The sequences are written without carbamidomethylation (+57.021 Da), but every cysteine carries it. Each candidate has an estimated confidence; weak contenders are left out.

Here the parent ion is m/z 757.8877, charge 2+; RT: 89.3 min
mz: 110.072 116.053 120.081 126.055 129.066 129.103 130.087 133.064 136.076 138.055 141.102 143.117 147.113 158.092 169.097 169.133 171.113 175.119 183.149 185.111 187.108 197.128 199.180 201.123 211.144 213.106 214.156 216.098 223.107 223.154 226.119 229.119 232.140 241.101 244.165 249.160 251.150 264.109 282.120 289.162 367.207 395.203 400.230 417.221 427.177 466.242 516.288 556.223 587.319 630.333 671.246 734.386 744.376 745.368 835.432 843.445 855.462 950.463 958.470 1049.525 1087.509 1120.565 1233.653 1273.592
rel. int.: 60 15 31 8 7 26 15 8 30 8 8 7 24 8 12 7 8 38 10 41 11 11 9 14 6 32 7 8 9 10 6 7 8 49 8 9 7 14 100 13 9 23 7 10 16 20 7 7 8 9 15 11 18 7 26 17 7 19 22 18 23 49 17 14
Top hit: SGHIAVDTPFSVER [99%]
Molecular formula: C66H103N19O22
Calculated monoisotopic mass: 1513.7525 Da
Precursor mass error: +5.5 ppm
Intensity explained: 41%
Bond coverage: 7 of 13
Source protein: Peptidyl-prolyl cis-trans isomerase 5 (cyn-5, P52013)
Position in protein: 187-200
Order taken from the database: S1-H3, P9-E13
Matched peaks: 282.120: b3, 110.072: imm H, 1120.565: y10, 175.119: y1, 120.081: imm F, 835.432: y7, 395.203: b4, 466.242: b5, 950.463: y8, 1049.525: y9, 1233.653: y11, 264.109: b3-18, 734.386: y6, 367.207: a4, 158.092: y1-17

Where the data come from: The study covers Caenorhabditis elegans and Homo sapiens. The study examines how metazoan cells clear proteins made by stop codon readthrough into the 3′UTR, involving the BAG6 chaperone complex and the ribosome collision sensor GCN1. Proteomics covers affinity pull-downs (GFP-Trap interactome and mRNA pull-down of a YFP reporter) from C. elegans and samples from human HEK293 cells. The protease used was trypsin. Acquisition: HCD on Q Exactive HF.